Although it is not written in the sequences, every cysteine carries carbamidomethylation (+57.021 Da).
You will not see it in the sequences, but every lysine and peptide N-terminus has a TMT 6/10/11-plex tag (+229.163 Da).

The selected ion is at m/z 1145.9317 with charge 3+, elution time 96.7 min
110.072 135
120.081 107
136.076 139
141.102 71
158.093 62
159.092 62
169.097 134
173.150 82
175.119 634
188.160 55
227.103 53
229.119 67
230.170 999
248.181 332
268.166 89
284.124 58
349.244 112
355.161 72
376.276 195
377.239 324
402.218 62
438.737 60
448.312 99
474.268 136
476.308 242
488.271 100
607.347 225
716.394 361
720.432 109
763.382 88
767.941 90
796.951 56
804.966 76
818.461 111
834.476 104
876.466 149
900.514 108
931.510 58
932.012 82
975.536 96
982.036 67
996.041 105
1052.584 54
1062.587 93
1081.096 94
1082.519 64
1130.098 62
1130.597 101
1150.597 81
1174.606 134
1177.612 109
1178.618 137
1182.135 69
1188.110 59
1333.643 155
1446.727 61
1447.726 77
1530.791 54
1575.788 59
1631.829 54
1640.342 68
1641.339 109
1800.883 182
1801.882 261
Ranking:
#1 FVMLNLDDKTPEQLGMAATADLELADR (confident, 99%)
Modifications: only the fixed ones | Precursor mass error: -2.9 ppm | Explained intensity: 62% | Bonds covered: 15 of 26 | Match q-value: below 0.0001 | From protein: Valine--tRNA ligase (valS, Q5N3J4) | Position in protein: 610-636
What each peak is:
- 120.08: imm(F)
- 158.09: y1-NH3
- 175.12: y1
- 227.10: internal PE
- 229.12: internal LD
- 230.17: intact tag
- 349.24: a1
- 355.16: internal PEQ
- 377.24: b1
- 448.31: a2
- 474.27: y4
- 476.31: b2
- 607.35: b3
- 716.39: y6
- 720.43: b4
- 767.94: b9++
- 818.46: b10++
- 834.48: b5
- 931.51: b12++
- 932.01: b12++ isotope
- 1062.59: b7
- 1130.10: y19++
- 1130.60: y19++ isotope
- 1177.61: b8
- 1178.62: b8 isotope
- 1333.64: y13
- 1446.73: y14
- 1447.73: y14 isotope
- 1800.88: y17
- 1801.88: y17 isotope

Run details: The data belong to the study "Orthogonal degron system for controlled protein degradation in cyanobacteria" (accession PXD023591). Origin (species): Synechococcus elongatus PCC 7942 = FACHB-805. Sample conditions: strain: PCC 7942; method: TMT labelling, nanoLC-MS/MS Q Exactive HF-X, HCD DDA; mixed conditions: uninduced, 2 h induced, 4 h induced degron system (3 replicates each). Enzyme used for proteolysis: trypsin.